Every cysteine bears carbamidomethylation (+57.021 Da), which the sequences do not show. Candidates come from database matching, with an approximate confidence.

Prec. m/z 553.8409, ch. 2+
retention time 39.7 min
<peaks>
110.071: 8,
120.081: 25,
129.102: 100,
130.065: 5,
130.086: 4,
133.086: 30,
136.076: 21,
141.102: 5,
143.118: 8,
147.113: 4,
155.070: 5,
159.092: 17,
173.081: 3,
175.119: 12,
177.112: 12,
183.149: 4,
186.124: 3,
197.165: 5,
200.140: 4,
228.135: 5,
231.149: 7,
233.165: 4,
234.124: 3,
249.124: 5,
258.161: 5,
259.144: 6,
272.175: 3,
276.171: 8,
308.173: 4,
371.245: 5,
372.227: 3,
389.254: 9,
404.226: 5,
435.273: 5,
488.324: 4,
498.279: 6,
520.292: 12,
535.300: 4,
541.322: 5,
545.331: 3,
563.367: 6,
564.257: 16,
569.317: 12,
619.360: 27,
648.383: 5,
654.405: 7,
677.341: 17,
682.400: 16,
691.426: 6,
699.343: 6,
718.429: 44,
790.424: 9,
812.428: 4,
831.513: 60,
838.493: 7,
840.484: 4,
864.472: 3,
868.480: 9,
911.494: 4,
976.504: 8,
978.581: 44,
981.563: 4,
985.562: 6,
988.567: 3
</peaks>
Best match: KFIVVMLTR
Confidence: 99%
Modified residues: none
Calculated monoisotopic mass: 1105.6682 Da
Mass error: -0.8 ppm
Share of listed intensity explained: 38%
Backbone bonds with an ion: 8 of 8
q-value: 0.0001
Organism: Drosophila melanogaster
Neutral mass: 1105.667 Da
Peaks accounted for:
- Imm-F, 120.081
- y1, 175.119
- b2-H2O, 258.161
- b2-NH3, 259.144
- b2, 276.171
- b3-H2O, 371.245
- b3-NH3, 372.227
- b3, 389.254
- b4, 488.324
- y4, 520.292
- prec-NH3^2, 545.331
- y5, 619.360
- b6, 718.429
- b7, 831.513
- y8, 978.581
Probable second peptide in the scan: RVNQAIWLLCTGAR (3+), giving y4 404.226, b4 498.279, y5 564.257, b5 569.317, y6 677.341, b6 682.400, y7 790.424, b7 868.480, y8 976.504, b8 981.563

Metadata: Organism(s): Drosophila melanogaster. Recorded for this sample: material: ovary; genotype: transgenic Zucchini-TurboID; treatment: bait: Zucchini-TurboID; extract: streptavidin-enriched biotinylated peptides. The peptides result from digestion with trypsin. Note that the data were acquired on Orbitrap Eclipse with HCD fragmentation.